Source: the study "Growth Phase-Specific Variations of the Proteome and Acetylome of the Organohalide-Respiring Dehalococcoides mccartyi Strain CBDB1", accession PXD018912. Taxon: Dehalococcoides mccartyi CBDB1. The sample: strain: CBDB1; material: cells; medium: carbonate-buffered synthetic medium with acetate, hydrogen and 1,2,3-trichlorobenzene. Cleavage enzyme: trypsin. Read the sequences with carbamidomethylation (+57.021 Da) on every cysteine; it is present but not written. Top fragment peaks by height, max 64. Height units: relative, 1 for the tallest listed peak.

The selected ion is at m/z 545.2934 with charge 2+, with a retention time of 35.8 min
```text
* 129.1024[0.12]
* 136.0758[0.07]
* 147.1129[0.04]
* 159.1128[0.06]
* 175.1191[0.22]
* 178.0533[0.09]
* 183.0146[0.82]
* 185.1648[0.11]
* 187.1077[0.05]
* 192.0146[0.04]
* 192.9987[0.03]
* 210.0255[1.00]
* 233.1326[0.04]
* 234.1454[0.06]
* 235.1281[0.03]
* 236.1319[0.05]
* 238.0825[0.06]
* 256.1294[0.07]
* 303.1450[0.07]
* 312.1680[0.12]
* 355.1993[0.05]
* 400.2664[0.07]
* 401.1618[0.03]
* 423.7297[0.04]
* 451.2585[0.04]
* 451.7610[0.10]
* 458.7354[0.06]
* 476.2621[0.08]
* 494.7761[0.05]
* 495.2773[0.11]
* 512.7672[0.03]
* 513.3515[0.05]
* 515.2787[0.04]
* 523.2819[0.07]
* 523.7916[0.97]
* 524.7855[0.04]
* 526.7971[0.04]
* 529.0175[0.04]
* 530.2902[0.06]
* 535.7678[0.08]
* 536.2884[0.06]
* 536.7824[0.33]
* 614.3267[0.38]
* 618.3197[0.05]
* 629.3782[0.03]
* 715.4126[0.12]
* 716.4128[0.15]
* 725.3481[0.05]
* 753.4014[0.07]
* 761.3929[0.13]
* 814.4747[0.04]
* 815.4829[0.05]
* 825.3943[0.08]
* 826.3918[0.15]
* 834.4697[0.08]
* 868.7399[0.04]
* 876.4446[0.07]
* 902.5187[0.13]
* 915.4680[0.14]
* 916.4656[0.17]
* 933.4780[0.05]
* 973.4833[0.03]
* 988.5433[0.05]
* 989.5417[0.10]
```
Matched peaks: 175.1191 is y1 +R, 614.3267 is y6, 476.2621 is b3 +(carb)-IYR, 761.3929 is b6 +PTS, 915.4680 is b8 +PG, 312.1680 is y3-NH3, 753.4014 is y7-NH3, 916.4656 is y8-NH3, 458.7354 is y8-NH3^2, 129.1024 is a1, 536.2884 is precursor-H2O^2, 536.7824 is precursor-NH3^2, 136.0758 is imm(Y)
Possible identities:
#1 (carb)-IYRPTSPGR [75%]
Observed mass: 1088.572 Da